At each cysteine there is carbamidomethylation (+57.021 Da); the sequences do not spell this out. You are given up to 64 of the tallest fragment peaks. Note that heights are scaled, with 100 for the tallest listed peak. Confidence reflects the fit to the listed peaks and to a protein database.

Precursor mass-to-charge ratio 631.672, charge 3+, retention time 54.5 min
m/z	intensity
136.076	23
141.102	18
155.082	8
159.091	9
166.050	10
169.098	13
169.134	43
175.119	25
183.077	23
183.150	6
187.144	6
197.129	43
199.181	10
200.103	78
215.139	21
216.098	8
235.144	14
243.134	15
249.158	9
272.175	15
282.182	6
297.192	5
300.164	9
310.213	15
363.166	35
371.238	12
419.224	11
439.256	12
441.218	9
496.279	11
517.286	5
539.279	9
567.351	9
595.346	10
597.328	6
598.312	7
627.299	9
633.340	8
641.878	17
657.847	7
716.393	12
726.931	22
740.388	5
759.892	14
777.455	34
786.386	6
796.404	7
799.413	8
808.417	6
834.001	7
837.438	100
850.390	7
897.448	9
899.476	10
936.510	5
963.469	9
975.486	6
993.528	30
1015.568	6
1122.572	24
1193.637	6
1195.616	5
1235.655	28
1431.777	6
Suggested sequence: AQYVPVLEGVPLWHER
Match probability: 0.99
Lower-ranked matches: none in contention
Mods: none
Intensity explained: 61%
Cleavages seen: 12 of 15
Protein: Adenylosuccinate lyase (purB, Q0RB98)
Protein's organism: Frankia alni
Precursor neutral mass: 1891.994 Da
Order taken from the database: A1-Q2, P5-V6, H14-E15
Labelled peaks: 136.076 -> Y immonium, 159.091 -> W immonium, 169.134 -> internal VP-CO, 175.119 -> y1, 183.077 -> b2-NH3, 197.129 -> internal VP, 200.103 -> b2, 215.139 -> internal LE-CO, 243.134 -> internal LE, 310.213 -> internal PVL, 363.166 -> b3, 419.224 -> y6²⁺, 439.256 -> internal PVLE, 441.218 -> y3, 496.279 -> internal PVLEG, 595.346 -> internal PVLEGV, 627.299 -> y4, 716.393 -> y12²⁺, 740.388 -> y5, 837.438 -> y6, 936.510 -> y7, 993.528 -> y8, 1122.572 -> y9, 1235.655 -> y10, 1431.777 -> y12

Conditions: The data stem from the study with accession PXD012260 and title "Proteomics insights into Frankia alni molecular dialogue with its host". Organism(s): Frankia alni ACN14a. The sample: strain: ACN14a. Protease for the digest: trypsin. Mass spectrometer: Q Exactive.